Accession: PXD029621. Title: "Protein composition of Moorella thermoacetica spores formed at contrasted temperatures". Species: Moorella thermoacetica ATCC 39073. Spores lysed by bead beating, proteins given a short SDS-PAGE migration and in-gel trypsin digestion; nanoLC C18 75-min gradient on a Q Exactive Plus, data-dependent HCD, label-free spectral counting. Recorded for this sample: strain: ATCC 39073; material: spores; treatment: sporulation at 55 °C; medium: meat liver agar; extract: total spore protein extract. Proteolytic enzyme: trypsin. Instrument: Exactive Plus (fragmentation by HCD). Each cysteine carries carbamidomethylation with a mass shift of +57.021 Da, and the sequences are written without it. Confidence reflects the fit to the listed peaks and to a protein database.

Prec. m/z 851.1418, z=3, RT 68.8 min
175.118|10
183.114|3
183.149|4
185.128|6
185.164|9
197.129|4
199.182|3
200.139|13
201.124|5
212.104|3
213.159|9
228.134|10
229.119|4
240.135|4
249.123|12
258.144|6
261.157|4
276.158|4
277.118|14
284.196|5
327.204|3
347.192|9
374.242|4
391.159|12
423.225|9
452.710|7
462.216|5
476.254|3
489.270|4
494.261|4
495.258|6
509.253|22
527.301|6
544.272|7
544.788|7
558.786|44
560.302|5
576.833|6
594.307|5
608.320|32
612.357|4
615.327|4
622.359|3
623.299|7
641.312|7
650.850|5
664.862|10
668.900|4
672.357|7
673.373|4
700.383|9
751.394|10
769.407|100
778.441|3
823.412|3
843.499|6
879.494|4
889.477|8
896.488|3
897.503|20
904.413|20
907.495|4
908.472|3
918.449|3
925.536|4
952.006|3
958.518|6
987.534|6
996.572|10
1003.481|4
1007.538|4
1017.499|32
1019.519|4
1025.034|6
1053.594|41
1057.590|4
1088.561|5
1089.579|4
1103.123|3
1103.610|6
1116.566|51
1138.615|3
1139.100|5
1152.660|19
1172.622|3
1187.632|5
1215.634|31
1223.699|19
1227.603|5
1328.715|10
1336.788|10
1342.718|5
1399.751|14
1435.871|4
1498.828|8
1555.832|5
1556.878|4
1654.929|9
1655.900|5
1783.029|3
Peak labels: [(185.13, "internal LA"), (185.16, "internal LV-CO"), (200.14, "a2"), (201.12, "internal DL-CO"), (213.16, "internal LV"), (228.13, "b2"), (229.12, "internal DL"), (258.14, "y2-H2O"), (276.16, "y2"), (284.20, "internal VLA"), (327.20, "internal AVGV"), (347.19, "y3"), (423.23, "internal PPID"), (452.71, "b7^2"), (462.22, "y4"), (494.26, "internal PPIDA"), (509.25, "b8^2"), (527.30, "y10^2"), (558.79, "b9^2"), (576.83, "y11^2"), (608.32, "b10^2"), (612.36, "y12^2"), (623.30, "internal PPIDAE"), (664.86, "b11^2"), (668.90, "y13^2"), (672.36, "y6"), (700.38, "b12^2"), (751.39, "y7-H2O"), (769.41, "y7"), (879.49, "y8-H2O"), (897.50, "y8"), (904.41, "b7"), (996.57, "y9"), (1017.50, "b8"), (1053.59, "y10"), (1103.12, "b20^2"), (1116.57, "b9"), (1152.66, "y11"), (1215.63, "b10"), (1223.70, "y12"), (1328.72, "b11"), (1336.79, "y13"), (1399.75, "b12"), (1498.83, "b13"), (1555.83, "b14"), (1654.93, "b15"), (1783.03, "b16")]
Peptide matches:
1) VQREEFDLVVLAVGVKPPIDAEK (prob. 99%)
Calculated mass: 2550.4057 Da | Mass error: -0.8 ppm | Bond coverage: 15 of 22 | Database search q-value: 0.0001 | Precursor neutral mass: 2550.404 Da
Likely co-fragmented peptide: FENIEQGALAHGIDVDGLIADLNK (3+, m/z 851.44): y2 261.16, b2 277.12, y3 374.24, b3 391.16, y5 560.30, y9 958.52, y10 1057.59, y11 1172.62, y13 1342.72